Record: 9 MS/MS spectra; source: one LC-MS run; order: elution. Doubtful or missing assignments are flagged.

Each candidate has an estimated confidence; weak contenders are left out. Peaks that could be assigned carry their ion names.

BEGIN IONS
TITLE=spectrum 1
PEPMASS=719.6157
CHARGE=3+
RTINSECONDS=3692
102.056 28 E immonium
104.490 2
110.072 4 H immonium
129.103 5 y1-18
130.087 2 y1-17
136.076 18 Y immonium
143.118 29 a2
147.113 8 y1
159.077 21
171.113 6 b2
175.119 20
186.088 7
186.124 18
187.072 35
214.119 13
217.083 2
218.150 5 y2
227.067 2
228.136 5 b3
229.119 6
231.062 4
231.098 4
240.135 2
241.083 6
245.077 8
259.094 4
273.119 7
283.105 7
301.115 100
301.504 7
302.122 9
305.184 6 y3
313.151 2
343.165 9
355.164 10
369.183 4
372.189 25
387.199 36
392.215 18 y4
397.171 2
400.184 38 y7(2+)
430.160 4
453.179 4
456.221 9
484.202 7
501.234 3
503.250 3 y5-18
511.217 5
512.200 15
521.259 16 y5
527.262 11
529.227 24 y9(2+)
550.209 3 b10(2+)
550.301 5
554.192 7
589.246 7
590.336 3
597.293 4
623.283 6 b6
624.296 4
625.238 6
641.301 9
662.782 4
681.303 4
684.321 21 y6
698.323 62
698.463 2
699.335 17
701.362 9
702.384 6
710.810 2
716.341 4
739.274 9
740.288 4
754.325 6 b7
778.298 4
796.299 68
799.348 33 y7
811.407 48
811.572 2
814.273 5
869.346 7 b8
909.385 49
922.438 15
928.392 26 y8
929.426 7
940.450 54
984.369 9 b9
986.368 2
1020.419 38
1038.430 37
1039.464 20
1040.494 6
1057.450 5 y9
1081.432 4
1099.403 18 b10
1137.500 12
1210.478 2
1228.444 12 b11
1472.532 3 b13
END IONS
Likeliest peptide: GLGEHEMDDDEEDYESSAK as its M+1 isotope
How sure: secure

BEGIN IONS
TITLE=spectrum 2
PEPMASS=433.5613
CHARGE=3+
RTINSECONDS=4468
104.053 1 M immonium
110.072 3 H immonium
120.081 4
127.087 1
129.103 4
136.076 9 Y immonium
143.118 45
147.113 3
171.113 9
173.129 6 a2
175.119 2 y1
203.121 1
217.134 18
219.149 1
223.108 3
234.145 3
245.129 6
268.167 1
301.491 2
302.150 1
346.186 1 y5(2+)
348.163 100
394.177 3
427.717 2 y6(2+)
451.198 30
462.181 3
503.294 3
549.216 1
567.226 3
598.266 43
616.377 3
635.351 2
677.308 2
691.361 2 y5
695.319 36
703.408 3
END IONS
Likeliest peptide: SLMLYHEHLR
How sure: outside chance

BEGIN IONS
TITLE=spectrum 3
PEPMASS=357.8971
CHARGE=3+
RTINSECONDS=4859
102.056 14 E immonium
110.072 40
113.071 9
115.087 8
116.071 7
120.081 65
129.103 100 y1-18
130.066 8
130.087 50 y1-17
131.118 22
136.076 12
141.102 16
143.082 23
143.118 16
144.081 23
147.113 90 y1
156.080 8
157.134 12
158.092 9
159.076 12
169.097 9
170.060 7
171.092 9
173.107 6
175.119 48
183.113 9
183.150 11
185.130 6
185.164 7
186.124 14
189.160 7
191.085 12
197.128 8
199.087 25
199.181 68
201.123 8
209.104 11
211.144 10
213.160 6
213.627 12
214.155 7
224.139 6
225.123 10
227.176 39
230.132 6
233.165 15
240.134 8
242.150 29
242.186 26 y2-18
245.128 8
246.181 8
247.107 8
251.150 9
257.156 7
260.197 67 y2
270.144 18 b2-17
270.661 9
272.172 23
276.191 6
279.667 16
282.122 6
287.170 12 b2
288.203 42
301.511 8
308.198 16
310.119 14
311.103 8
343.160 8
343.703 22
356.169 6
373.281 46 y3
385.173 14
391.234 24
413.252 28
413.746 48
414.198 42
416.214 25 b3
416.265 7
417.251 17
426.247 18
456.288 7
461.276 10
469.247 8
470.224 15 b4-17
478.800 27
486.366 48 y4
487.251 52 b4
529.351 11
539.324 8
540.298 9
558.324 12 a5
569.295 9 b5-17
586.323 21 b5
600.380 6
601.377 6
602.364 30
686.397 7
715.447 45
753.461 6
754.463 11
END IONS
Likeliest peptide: TK[Carbamidomethyl]EAVLLLK
How sure: uncertain
Not ruled out: [Carbamidomethyl]-TKEAVLLLK [outside chance]
The fragments leave the site open.

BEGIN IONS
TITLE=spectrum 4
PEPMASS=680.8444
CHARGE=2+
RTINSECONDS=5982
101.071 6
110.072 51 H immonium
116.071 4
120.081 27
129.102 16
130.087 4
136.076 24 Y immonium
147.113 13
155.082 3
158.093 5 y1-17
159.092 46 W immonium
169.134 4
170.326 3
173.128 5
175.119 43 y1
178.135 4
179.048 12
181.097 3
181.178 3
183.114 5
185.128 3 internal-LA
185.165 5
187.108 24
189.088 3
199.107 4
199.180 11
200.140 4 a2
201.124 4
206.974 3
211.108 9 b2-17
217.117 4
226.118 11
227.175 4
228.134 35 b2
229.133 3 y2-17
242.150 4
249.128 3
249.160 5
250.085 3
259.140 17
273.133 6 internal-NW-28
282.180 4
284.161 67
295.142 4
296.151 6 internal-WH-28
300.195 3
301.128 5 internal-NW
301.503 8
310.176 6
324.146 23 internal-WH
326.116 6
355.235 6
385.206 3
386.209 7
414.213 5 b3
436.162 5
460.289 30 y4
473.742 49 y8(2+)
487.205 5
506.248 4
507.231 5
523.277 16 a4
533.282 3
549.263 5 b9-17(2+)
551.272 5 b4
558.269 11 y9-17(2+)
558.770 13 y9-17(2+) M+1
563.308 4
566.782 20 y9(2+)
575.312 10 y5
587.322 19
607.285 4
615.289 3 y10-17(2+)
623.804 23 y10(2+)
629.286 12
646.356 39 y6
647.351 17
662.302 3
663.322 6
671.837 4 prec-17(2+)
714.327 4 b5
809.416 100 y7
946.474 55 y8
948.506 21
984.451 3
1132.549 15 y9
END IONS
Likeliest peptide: INWHYADTLAR as its M+1 isotope
How sure: secure

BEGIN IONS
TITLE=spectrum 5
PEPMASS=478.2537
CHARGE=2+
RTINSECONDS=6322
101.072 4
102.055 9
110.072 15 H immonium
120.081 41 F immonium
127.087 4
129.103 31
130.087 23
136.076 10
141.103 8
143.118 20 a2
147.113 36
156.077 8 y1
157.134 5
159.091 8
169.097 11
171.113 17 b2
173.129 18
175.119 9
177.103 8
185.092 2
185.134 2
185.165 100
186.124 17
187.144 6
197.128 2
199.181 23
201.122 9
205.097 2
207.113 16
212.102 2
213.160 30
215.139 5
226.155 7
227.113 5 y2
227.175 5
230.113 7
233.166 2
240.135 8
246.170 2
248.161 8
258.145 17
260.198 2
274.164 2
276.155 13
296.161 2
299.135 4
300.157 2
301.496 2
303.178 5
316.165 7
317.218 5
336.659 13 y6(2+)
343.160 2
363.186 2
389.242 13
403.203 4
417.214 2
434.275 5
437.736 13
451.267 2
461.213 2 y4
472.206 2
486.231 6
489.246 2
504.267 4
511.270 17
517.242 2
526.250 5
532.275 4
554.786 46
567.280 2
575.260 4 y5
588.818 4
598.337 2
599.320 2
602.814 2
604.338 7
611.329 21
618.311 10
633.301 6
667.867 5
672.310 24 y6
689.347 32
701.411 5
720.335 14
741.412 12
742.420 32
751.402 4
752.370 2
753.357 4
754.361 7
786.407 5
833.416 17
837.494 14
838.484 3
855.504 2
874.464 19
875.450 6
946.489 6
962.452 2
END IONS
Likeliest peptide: GIIPNSFAH
How sure: favoured

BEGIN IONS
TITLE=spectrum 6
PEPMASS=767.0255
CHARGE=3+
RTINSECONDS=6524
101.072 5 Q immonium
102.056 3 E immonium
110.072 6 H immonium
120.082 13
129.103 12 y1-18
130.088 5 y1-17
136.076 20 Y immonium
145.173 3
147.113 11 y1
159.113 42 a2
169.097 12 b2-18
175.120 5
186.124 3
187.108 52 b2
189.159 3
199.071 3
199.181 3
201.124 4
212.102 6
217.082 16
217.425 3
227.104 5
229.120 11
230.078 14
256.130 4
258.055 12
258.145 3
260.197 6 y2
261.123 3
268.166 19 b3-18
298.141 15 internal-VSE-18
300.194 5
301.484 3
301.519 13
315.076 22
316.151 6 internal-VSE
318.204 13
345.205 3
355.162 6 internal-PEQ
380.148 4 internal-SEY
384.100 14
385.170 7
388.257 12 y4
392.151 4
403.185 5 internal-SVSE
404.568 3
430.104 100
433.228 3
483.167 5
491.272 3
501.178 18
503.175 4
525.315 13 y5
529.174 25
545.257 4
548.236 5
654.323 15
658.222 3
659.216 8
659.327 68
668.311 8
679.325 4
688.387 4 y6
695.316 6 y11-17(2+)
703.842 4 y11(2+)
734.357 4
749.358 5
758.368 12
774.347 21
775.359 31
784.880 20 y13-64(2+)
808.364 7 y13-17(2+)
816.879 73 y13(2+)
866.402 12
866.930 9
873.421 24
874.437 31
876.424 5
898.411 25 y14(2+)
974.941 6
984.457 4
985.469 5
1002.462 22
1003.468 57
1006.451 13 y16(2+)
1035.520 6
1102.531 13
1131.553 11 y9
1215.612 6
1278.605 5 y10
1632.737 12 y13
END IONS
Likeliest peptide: VSVSEYPEQM[Oxidation]QEWYHGALK as its M+2 isotope
How sure: secure

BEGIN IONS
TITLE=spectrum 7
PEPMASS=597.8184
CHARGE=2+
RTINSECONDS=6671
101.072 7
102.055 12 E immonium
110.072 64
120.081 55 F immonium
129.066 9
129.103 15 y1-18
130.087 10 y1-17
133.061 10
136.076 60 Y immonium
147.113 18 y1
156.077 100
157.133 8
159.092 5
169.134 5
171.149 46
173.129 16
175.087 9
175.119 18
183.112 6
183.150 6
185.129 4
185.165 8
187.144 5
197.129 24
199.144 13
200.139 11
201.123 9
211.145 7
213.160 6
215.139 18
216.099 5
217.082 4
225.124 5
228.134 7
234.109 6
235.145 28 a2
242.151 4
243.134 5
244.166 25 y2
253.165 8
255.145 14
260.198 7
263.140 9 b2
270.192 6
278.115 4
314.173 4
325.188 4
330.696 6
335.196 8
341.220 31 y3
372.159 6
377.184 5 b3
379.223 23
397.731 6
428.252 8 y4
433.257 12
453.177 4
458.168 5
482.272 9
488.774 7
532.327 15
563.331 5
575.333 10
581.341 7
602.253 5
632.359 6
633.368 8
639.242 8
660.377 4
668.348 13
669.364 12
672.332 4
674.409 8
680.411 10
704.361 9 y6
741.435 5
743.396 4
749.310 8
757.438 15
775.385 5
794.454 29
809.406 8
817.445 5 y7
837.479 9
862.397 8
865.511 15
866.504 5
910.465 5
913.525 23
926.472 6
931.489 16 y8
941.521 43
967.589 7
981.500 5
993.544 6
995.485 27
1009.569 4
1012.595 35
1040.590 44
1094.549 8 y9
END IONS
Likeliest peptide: VYNLEFSPPK as its M+1 isotope
How sure: probable

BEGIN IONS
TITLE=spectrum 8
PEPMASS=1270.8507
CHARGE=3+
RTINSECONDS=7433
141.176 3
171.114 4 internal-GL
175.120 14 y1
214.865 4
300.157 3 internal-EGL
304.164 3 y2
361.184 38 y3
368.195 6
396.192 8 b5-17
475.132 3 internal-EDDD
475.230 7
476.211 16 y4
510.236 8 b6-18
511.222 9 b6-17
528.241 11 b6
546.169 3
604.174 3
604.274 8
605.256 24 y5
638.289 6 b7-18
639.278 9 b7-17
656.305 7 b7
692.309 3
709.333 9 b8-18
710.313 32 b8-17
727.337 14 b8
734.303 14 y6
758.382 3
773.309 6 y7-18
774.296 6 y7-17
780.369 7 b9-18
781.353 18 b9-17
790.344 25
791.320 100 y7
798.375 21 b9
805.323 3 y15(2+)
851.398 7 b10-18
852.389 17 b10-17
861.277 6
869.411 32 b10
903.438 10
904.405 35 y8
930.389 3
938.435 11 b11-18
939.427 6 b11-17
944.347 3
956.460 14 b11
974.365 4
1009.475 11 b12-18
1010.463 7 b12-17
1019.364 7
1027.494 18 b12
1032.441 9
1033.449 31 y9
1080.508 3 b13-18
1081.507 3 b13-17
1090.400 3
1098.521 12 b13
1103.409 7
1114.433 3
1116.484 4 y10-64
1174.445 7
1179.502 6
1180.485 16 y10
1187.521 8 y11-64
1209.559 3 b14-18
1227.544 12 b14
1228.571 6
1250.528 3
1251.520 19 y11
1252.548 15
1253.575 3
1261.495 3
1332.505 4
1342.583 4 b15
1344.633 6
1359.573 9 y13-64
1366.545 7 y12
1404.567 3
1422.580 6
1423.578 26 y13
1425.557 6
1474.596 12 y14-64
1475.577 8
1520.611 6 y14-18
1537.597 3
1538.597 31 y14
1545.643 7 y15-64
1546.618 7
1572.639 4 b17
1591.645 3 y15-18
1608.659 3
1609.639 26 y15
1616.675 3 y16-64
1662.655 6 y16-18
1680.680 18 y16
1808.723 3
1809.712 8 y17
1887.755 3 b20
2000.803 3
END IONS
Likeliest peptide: QGGGLDQAAASAAEDDDEEGLEAADGDAM[Oxidation]ELGEEN[Deamidated]GER as its M+1 isotope
How sure: probable

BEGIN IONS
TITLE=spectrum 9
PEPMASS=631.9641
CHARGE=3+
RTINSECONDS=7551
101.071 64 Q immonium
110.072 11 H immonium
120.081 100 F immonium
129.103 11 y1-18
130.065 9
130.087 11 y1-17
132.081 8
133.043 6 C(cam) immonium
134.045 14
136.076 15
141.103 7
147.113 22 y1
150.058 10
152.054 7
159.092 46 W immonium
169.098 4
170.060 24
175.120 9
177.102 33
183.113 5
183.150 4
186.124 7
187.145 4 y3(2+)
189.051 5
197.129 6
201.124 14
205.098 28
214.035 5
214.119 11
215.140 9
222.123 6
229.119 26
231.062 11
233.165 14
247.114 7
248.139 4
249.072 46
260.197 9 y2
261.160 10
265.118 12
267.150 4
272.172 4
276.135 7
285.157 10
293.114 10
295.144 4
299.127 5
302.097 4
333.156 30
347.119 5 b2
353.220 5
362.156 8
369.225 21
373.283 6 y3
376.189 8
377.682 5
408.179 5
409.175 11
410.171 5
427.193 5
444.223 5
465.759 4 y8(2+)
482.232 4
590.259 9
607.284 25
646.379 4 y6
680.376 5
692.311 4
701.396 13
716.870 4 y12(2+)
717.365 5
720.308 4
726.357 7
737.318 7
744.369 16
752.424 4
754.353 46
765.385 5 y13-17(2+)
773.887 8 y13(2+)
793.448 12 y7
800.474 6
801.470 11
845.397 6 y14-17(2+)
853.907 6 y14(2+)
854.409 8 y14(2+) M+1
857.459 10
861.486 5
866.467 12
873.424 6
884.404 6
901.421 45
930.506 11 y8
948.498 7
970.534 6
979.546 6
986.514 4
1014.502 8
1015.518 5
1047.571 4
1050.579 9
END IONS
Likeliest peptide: WC[Carbamidomethyl]NTC[Carbamidomethyl]QIHFTGDLIK as its M+1 isotope
How sure: probable

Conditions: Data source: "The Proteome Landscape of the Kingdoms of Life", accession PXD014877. Sample details: organism: Gallus gallus; fraction: high-pH fraction 7. Protein cleavage by trypsin. The peptide ions were fragmented by HCD; the mass spectrometer was Q Exactive.